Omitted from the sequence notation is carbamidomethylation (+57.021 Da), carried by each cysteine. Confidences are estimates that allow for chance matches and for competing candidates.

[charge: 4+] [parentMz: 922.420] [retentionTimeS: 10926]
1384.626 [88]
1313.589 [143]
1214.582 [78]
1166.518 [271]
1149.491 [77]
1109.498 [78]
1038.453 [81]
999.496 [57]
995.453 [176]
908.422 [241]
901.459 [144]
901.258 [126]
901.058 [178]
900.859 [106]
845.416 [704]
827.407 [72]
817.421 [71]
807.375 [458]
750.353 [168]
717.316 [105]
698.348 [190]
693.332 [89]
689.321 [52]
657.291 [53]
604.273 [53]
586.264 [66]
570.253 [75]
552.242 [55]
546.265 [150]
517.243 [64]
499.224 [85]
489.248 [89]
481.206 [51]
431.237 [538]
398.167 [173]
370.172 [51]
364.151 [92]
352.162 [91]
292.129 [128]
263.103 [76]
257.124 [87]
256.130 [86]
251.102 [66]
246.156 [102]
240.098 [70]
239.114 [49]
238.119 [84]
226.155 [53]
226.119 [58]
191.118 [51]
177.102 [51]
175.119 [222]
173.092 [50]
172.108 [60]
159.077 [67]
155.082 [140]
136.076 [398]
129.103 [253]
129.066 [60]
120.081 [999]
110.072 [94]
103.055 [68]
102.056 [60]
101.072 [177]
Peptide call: KPGAGDTAFPGTGGFSATFDYQQAFGNSTGGFDGQAR selected as M+1
Assignment confidence: 85%
Other contenders: none close
Modifications: none
Calculated monoisotopic mass: 3684.6506 Da
Explained intensity: 75%
Bond coverage: 18 of 36
Protein's organism: Homo sapiens
Residues the ladder does not order: K1-P2, G3-A8, P10-G11, T12-G14, F15-Q23, G34-Q35
Peak assignments:
imm(Q)	101.072
imm(F)	120.081
GA internal	129.066
imm(Y)	136.076
PG internal	155.082
GT internal	159.077
TA internal	173.092
y1	175.119
PGA internal	226.119
b2	226.155
PGT-H2O internal	238.119
y2	246.156
PGT internal	256.130
QQ internal	257.124
FD internal	263.103
YQ internal	292.129
TFD internal	364.151
PGTGG internal	370.172
PGAGD internal	398.167
y4	431.237
PGTGGF internal	517.243
y5	546.265
y6	693.332
b8	698.348
y7	750.353
y8	807.375
a9	817.421
b9-H2O	827.407
b9	845.416
y9	908.422
y10	995.453
b11	999.496
y11	1109.498
y12-NH3	1149.491
y12	1166.518
b14	1214.582
y13	1313.589
y14	1384.626

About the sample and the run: Derived from Homo sapiens. The digest was prepared with trypsin. The peptide ions were fragmented by HCD.